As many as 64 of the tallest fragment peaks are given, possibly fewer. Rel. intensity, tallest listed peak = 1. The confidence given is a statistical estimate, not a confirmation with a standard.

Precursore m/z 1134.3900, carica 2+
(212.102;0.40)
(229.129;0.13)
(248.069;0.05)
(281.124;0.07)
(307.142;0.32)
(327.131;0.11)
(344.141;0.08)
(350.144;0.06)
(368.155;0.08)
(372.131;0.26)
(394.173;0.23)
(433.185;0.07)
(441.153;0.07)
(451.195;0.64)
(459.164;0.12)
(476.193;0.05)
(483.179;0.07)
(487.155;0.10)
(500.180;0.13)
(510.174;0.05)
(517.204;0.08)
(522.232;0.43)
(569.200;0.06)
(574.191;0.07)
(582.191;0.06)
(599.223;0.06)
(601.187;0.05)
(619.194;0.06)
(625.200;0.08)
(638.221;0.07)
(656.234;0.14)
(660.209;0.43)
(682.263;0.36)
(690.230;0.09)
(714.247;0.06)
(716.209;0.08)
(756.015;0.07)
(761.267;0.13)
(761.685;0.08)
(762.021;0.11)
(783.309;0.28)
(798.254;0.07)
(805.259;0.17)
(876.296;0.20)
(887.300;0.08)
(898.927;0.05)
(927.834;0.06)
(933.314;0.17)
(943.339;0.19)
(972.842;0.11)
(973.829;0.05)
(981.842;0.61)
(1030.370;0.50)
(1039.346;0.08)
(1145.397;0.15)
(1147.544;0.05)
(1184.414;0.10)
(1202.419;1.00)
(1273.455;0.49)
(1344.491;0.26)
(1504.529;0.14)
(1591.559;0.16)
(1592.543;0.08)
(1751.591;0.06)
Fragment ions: 307.142 (y2 +C[+57.0215]K) | 394.173 (y3 +S) | 451.195 (y4 +G) | 522.232 (y5 +A) | 682.263 (y6 +C[+57.0215]) | 783.309 (y7 +T) | 943.339 (y8 +C[+57.0215]) | 1030.370 (y9 +S) | 1145.397 (y10 +D) | 1202.419 (y11 +G) | 1273.455 (y12 +A) | 1344.491 (y13 +A) | 1504.529 (y14 +C[+57.0215]) | 1591.559 (y15 +S) | 1751.591 (y16 +C[+57.0215]) | 876.296 (y16^2+) | 933.314 (y17^2+ +N) | 981.842 (y18^2+ +P) | 433.185 (y4-H2O) | 1184.414 (y11-H2O) | 972.842 (y18-H2O^2+) | 212.102 (internal-PN) | 248.069 (internal-C[+57.0215]S) | 327.131 (internal-DPN) | 372.131 (internal-PNC[+57.0215]) | 459.164 (internal-PNC[+57.0215]S) | 487.155 (internal-DPNC[+57.0215]) | 619.194 (internal-PNC[+57.0215]SC[+57.0215]) | 690.230 (internal-PNC[+57.0215]SC[+57.0215]A)
Match: [+43.0058]-M[+15.9949]DPNC[+57.0215]SC[+57.0215]AAGDSC[+57.0215]TC[+57.0215]AGSC[+57.0215]K, 0.90
Formula: C80H130N28O37S6 | Monoisotopic mass: 2266.7476 Da | Organism: Homo sapiens | Measured neutral mass: 2266.765 Da | Residues whose order the peaks leave open: M1-D2, C19-K20

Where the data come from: Taxon: Homo sapiens. Fragmentation method: HCD.